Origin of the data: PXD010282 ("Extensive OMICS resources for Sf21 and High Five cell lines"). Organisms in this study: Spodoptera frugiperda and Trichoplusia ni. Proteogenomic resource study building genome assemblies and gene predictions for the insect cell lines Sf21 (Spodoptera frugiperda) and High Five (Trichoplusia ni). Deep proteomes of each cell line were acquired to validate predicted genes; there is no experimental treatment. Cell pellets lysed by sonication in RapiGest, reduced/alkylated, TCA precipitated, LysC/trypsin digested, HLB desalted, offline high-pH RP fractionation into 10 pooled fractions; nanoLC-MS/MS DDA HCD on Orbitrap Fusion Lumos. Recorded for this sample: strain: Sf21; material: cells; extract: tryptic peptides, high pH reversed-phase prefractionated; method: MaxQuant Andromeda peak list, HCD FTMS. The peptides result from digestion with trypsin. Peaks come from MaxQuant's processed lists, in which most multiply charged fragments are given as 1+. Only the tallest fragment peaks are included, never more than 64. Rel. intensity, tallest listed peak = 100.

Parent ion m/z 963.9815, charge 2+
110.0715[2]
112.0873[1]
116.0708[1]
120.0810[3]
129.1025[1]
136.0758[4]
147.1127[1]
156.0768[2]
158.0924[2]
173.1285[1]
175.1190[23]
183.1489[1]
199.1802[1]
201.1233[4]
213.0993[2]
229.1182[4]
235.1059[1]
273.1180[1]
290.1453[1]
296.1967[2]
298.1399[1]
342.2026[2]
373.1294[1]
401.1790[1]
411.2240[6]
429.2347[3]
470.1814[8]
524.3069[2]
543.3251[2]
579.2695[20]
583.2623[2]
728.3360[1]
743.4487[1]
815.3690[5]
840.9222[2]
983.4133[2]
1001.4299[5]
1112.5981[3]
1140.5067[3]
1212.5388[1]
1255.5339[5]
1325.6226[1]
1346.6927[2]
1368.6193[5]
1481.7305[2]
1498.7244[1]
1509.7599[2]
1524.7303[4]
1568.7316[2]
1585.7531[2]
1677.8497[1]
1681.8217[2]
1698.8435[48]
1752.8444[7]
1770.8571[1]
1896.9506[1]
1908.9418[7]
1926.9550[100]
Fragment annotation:
112.0873 Imm-R-NH3
120.0810 Imm-F
136.0758 Imm-Y
158.0924 y1-NH3
175.1190 y1
201.1233 a2
229.1182 b2
235.1059 int. SF
273.1180 y2-NH3
290.1453 y2
342.2026 b3
401.1790 y3-NH3
411.2240 b4-H2O
429.2347 b4
524.3069 b5-H2O
579.2695 y9^2
728.3360 y5
815.3690 y6
840.9222 y14-H2O^2
983.4133 y8-H2O
1001.4299 y8
1112.5981 b10
1140.5067 y9-NH3
1255.5339 y10-NH3
1346.6927 b12
1368.6193 y11-NH3
1498.7244 y12
1509.7599 b13
1568.7316 y13-NH3
1585.7531 y13
1681.8217 y14-NH3
1698.8435 y14
1752.8444 b15
1926.9550 p
Plausible peptides:
  LDISIIDRGESFYQDR [99%]
Mods: none
Elemental formula: C84H131N23O29
Monoisotopic mass: 1925.9483 Da
Matched intensity: 85%
Neutral mass: 1925.948 Da